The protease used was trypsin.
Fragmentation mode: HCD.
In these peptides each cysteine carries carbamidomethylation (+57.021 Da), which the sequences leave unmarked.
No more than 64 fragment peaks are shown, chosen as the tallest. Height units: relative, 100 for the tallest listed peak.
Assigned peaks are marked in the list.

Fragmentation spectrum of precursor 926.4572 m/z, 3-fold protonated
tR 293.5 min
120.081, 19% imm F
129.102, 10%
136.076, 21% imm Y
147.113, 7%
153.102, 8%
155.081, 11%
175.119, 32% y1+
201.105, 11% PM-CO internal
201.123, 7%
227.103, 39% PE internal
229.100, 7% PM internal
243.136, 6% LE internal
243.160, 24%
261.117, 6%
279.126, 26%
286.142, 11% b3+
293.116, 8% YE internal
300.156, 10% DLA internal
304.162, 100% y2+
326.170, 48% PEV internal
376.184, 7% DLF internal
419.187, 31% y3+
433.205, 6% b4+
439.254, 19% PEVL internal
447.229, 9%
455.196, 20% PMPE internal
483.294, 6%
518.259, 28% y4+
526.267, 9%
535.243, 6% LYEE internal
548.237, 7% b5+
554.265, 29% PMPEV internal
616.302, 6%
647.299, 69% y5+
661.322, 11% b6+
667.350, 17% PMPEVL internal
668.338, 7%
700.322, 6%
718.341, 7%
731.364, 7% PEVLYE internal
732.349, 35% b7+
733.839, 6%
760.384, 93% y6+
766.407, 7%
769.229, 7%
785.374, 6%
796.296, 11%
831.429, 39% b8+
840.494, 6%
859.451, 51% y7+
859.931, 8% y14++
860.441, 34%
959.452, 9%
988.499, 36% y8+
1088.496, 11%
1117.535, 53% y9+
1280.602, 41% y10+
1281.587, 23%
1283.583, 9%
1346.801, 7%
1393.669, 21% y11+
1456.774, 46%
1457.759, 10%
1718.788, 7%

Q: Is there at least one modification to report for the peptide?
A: Negative.

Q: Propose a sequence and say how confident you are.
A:
  GDLFDLAVPMPEVLYEEVLEVDER - 0.99

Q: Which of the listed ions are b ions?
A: b3, b4, b5, b6, b7 and b8.

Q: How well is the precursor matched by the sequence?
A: The expected m/z is 926.4578, making the error -0.7 ppm.

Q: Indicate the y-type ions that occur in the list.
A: y1, y2, y3, y4, y5, y6, y7, y8, y9, y10, y11 and y14.

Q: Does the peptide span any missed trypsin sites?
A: No.